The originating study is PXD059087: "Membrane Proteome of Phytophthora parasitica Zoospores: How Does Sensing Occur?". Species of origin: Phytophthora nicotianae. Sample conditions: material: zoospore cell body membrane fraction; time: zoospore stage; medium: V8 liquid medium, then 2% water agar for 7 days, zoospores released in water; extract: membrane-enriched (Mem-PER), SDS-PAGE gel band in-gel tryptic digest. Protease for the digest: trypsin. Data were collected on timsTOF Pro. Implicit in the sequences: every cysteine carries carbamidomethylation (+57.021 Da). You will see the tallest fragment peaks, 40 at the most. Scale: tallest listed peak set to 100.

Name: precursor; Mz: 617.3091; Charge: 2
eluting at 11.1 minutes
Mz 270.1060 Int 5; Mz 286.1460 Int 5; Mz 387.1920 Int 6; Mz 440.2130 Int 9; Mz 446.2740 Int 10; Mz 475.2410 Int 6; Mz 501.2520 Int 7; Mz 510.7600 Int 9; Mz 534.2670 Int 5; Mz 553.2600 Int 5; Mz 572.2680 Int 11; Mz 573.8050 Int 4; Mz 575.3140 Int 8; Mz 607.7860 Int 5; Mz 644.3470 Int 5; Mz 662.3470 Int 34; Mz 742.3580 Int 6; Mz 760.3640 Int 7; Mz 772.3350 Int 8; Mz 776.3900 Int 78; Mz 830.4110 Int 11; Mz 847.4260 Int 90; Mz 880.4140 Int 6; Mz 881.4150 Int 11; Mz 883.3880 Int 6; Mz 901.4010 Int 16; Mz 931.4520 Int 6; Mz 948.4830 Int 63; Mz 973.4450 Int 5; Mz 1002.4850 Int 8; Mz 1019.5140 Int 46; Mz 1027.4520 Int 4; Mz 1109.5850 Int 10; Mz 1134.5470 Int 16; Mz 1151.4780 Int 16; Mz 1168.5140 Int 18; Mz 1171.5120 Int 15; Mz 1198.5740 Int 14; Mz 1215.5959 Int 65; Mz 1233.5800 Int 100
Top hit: VDATANSELASR, probability 99%
Bond coverage: 8 of 11 | Precursor neutral mass: 1232.604 Da
Ions assigned: y8 at 847.43 | y7 at 776.39 | y9 at 948.48 | y10 at 1019.51 | y6 at 662.35 | y11 at 1134.55 | y8-NH3 at 830.41 | b6 at 572.27 | y4 at 446.27 | b5-H2O at 440.21 | y5 at 575.31 | y10-NH3 at 1002.49 | y10-H2O++ at 501.25 | b4 at 387.19 | y9-NH3 at 931.45 | y6-H2O at 644.35